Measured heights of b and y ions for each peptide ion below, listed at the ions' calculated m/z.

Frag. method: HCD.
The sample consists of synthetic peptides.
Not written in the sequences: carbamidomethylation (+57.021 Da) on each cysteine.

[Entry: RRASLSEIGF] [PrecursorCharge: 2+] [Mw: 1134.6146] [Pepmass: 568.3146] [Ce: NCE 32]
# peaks
166.086   17 = y1
223.108   25 = y2
292.685   2 = b5 2+
313.210   2 = b2
336.192   8 = y3
400.722   100 = b7 2+
457.264   24 = b8 2+
485.775   28 = b9 2+
671.395   1 = b6
800.437   10 = b7
913.521   3 = b8
970.543   3 = b9

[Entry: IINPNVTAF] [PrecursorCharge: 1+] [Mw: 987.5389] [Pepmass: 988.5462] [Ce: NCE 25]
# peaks
227.175   2 = b2
341.218   14 = b3
437.239   2 = y4
438.271   2 = b4
552.314   14 = b5
648.335   100 = y6
651.382   71 = b6
752.430   22 = b7
762.378   29 = y7
823.467   29 = b8

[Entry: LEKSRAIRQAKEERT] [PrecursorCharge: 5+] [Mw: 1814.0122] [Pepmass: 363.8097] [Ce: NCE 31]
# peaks
120.066   6 = y1
243.134   7 = b2
267.630   2 = y4 2+
276.167   26 = y2
331.677   3 = y5 2+
361.552   2 = b9 3+
367.196   2 = y6 2+
401.226   8 = y10 3+
405.209   70 = y3
453.260   3 = y11 3+
482.271   100 = y12 3+
509.275   6 = y8 2+
513.958   3 = b13 3+
524.969   41 = y13 3+
534.252   84 = y4
565.817   4 = y9 2+
601.336   12 = y10 2+
662.347   6 = y5
733.384   3 = y6
861.442   2 = y7

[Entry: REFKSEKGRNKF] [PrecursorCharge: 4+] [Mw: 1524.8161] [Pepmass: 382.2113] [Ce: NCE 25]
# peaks
166.086   18 = y1
286.151   57 = b2
322.510   18 = y8 3+
324.677   5 = b5 2+
365.209   5 = y9 3+
375.224   18 = y6 2+
408.224   5 = y3
411.555   7 = b10 3+
414.231   56 = y10 3+
433.219   39 = b3
439.746   8 = y7 2+
453.246   3 = b7 2+
454.253   44 = b11 3+
483.262   100 = y8 2+
547.309   16 = y9 2+
561.314   15 = b4
621.347   10 = y5
749.442   5 = y6
777.389   3 = b6

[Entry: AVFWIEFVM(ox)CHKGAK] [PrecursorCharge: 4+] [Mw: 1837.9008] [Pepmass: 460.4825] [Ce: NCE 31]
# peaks
147.113   38 = y1
171.113   70 = b2
218.150   10 = y2
275.171   40 = y3
283.135   4 = y7 3+
316.158   3 = y8 3+
318.181   47 = b3
350.682   9 = y6 2+
365.181   5 = y9 3+
403.266   36 = y4
424.199   47 = y7 2+
473.733   52 = y8 2+
504.261   30 = b4
540.325   18 = y5
547.268   100 = y9 2+
611.789   66 = y10 2+
617.345   17 = b5
668.331   84 = y11 2+
700.356   37 = y6
746.387   4 = b6
761.371   22 = y12 2+
847.391   33 = y7
946.460   12 = y8
1093.528   10 = y9
1222.571   3 = y10